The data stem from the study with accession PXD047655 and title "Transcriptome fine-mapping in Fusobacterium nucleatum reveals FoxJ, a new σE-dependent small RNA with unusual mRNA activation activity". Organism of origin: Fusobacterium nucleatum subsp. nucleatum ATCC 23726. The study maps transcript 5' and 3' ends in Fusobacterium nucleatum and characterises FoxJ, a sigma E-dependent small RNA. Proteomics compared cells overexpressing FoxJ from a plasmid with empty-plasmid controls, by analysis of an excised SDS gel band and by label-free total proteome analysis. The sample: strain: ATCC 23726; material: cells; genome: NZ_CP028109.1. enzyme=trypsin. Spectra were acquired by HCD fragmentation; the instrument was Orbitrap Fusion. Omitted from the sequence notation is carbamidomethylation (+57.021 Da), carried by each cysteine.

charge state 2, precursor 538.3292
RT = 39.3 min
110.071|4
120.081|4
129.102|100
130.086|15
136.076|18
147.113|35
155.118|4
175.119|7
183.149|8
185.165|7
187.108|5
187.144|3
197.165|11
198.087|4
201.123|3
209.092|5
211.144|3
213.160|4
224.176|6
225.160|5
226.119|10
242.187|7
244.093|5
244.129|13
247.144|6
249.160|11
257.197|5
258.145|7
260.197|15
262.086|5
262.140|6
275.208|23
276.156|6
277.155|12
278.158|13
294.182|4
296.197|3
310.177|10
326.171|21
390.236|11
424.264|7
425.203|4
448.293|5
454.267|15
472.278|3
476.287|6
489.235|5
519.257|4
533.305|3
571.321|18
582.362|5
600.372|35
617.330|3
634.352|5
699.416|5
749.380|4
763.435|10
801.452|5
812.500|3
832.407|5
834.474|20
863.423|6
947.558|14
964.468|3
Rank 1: KLAYPIDKK (99%)
Modifications: none
Elemental formula: C51H86N12O13
Monoisotopic mass: 1074.6437 Da
Protein: Small ribosomal subunit protein bS6 (rpsF, Q8RIE3)
Residues: 47-55
Precursor neutral mass: 1074.644 Da
Order not fixed by the main ion series: P5-I6
Labelled peaks:
ion	m/z
y1	147.113
y2	275.208
y3	390.236
y5	600.372
y6	763.435
y7	834.474
y8	947.558
b2	242.187
b4	476.287
b7	801.452
y1-H2O	129.102
y1-NH3	130.086
y2-H2O	257.197
y5-H2O	582.362
b2-H2O	224.176
b2-NH3	225.160
b3-NH3	296.197
a4	448.293
internal PID	326.171
internal PIDK	454.267
internal YPID	489.235
immonium Y	136.076
Apparently also in the isolation window: LTNDTTSLGR (2+, m/z 539.28): y1 175.119, y5 533.305, y6 634.352, y7 749.380, y8 863.423, y9 964.468